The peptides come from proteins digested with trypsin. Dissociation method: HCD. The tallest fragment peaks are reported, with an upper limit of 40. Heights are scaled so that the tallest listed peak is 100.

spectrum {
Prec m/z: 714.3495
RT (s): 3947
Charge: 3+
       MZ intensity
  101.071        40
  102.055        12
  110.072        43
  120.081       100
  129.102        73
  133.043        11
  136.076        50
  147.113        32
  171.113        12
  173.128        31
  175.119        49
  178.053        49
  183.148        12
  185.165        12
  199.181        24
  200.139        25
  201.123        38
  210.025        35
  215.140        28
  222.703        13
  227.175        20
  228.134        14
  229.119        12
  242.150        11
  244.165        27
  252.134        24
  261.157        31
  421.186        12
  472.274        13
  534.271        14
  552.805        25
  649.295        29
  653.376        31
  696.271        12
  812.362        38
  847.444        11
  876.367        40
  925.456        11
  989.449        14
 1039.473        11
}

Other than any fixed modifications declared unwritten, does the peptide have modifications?
Yes. Modification(s): carbamidomethylation on C16.

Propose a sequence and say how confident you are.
{"DSQSSDKQILNIYDLC[+57.0215]NK": "highly likely, 90%"}

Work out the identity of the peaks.
101.07: immonium Q | 129.10: y1-H2O | 133.04: immonium C(cam) | 136.08: immonium Y | 147.11: y1 | 261.16: y2 | 421.19: y3 | 534.27: y4 | 649.30: y5 | 812.36: y6 | 876.37: b8 | 925.46: y7 | 989.45: b9 | 1039.47: y8

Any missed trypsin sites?
1 in total, after K7.

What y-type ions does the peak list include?
y1, y2, y3, y4, y5, y6, y7 and y8.

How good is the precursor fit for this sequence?
Calc. m/z 714.3442, error +7.5 ppm.